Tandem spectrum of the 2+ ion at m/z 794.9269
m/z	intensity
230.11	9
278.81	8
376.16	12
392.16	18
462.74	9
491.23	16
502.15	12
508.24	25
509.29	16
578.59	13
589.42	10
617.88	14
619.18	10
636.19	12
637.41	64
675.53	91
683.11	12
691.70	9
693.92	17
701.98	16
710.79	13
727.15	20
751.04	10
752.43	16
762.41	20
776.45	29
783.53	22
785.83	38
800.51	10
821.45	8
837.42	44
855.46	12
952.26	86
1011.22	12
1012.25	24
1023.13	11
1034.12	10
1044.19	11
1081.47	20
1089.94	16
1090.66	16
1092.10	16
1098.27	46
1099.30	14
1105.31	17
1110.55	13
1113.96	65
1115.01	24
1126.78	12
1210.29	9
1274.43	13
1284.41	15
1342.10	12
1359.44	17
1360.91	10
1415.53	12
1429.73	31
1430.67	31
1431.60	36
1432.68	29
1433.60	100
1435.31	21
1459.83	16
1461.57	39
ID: (tmtpro)-SVSMQDEGK(tmtpro)
Reliability: fairly confident, 95%
Other possibilities: none
Precursor error: -2.0 ppm
Share of listed intensity explained: 27%
Cleavages seen: 5 of 8
Protein match: Titin (TTN, Q8WZ42)
Protein's organism: Homo sapiens
Fragment matches:
392.16 → b1
491.23 → b2
508.24 → y2
637.41 → y3
752.43 → y4
785.83 → parent-H2O^2+
837.42 → b5
952.26 → b6
1081.47 → b7
1098.27 → y7
1099.30 → y7 iso1

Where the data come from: Origin (species): Homo sapiens. Proteolysis: trypsin. MS2 spectra: CID, acquired on Orbitrap Fusion Lumos. Fragment masses are of low resolution, good to about 0.5 m/z.